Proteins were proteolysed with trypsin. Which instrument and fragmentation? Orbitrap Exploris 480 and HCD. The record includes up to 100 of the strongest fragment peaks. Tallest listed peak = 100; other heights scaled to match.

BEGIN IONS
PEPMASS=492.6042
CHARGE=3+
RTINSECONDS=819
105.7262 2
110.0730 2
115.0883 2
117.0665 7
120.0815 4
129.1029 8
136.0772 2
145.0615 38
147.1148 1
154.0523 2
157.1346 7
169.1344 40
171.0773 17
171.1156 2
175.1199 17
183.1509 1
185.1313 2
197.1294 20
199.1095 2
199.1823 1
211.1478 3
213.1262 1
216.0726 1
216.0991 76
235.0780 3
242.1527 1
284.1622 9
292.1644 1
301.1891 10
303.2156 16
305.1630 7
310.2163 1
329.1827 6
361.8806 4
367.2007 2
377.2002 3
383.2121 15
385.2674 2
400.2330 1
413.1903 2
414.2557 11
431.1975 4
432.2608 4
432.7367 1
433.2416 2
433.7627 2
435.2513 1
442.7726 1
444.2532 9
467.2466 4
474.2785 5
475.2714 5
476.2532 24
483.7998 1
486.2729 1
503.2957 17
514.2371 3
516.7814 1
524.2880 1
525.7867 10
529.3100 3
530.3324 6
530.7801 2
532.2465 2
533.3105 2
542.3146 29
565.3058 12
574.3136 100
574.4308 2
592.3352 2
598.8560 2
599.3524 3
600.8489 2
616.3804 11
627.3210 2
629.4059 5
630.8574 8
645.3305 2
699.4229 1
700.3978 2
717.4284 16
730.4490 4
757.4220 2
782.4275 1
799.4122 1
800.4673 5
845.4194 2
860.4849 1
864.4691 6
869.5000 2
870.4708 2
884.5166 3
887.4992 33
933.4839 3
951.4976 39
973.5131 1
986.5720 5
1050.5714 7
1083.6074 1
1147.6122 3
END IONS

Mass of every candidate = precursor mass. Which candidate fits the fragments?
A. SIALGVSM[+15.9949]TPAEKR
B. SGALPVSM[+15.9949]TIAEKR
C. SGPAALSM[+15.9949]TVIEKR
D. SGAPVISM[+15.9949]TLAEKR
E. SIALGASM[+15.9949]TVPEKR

Selected: B, SGALPVSM[+15.9949]TIAEKR. Totals of matched b and y ions: 5 for A, 19 for B, 4 for C, 14 for D and 4 for E.

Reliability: firm
Interpreted peaks: y1 at 175.1199; y2 at 303.2156; y3 at 432.2608; y4 at 503.2957; y5 at 616.3804; y6 at 717.4284; y7 at 864.4691; y7^2 at 432.7367; y8 at 951.4976; y8^2 at 476.2532; y9 at 1050.5714; y9^2 at 525.7867; y10 at 1147.6122; y10^2 at 574.3136; y11^2 at 630.8574; b2 at 145.0615; b3 at 216.0991; b4 at 329.1827; b10 at 973.5131; y4-NH3 at 486.2729; y5-NH3 at 599.3524; y6-H2O at 699.4229; y6-NH3 at 700.3978; y7-CH4SO at 800.4673; y8-CH4SO at 887.4992; y8-H2O at 933.4839; y8-CH4SO^2 at 444.2532; y8-H2O^2 at 467.2466; y9-CH4SO at 986.5720; y9-H2O^2 at 516.7814; y10-CH4SO^2 at 542.3146; y10-H2O^2 at 565.3058; y11-CH4SO^2 at 598.8560; a2 at 117.0665; a4 at 301.1891; int(AL-CO) at 157.1346; int(PV-CO) at 169.1344; int(AL) at 185.1313; int(PV) at 197.1294; int(SM[+15.9949]) at 235.0780; int(GAL) at 242.1527; int(PVS) at 284.1622; int(LPV) at 310.2163; int(PVSM[+15.9949]) at 431.1975; int(PVSM[+15.9949]T) at 532.2465; int(PVSM[+15.9949]TI) at 645.3305; y7^2 iso1 at 433.2416